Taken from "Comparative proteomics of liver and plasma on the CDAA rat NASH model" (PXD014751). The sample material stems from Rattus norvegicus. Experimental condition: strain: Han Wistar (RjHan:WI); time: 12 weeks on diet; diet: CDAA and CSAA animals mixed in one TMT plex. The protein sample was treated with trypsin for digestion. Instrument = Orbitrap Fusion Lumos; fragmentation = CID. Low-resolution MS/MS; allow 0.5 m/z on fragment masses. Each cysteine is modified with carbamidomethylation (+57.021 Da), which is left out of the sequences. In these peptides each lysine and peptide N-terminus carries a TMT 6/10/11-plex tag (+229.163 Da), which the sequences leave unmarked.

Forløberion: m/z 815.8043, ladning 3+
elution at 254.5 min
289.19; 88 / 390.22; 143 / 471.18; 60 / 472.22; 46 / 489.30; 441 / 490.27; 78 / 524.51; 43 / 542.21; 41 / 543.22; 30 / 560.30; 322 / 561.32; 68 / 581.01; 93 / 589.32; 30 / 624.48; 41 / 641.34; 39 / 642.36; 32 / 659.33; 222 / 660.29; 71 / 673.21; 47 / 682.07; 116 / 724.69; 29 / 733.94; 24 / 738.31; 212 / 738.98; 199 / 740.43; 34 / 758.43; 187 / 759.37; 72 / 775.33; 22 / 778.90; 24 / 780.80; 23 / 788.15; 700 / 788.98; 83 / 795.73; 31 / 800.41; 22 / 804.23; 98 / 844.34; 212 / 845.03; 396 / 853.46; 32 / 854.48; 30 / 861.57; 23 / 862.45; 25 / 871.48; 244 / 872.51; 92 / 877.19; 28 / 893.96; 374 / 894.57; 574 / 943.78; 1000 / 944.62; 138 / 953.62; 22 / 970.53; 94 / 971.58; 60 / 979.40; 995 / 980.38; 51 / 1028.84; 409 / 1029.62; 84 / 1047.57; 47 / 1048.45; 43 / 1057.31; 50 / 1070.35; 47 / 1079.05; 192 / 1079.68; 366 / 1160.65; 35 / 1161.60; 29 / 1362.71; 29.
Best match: VFITNGWLSDLVIVVAVTNR
How sure: 0.99
Modified residues: only the fixed ones
Elemental formula: C111[13C]4H186N27[15N]O30
Calculated mass: 2444.3994 Da
Error: -3.4 ppm
Cleavages seen: 13 of 19
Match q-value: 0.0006
Source protein: Long-chain specific acyl-CoA dehydrogenase, mitochondrial (Acadl, P15650)
Protein's organism: Rattus norvegicus
Stretches of unproven order: V1-I3, T4-G6, S9-D10, N19-R20
Interpreted peaks: y2 at 289.19 | y3 at 390.22 | y4-H2O at 471.18 | y4 at 489.30 | y4 isotope at 490.27 | y5 at 560.30 | b8^2+ at 581.01 | b3 at 589.32 | y6-H2O at 641.34 | y6 at 659.33 | y6 isotope at 660.29 | b10^2+ at 682.07 | b11^2+ at 738.31 | y7-H2O at 740.43 | y7 at 758.43 | y7 isotope at 759.37 | b12-H2O^2+ at 778.90 | b12^2+ at 788.15 | b13^2+ or b6-NH3 at 844.34 | y8-H2O at 853.46 | b6 at 861.57 | y8 at 871.48 | y8 isotope at 872.51 | b14^2+ at 893.96 | b15^2+ at 943.78 | y9-NH3 at 953.62 | y9 at 970.53 | y9 isotope at 971.58 | b16^2+ at 979.40 | b17^2+ at 1028.84 | b7 at 1047.57 | b18^2+ at 1079.05 | b8 at 1160.65 | b8 isotope at 1161.60 | b10 at 1362.71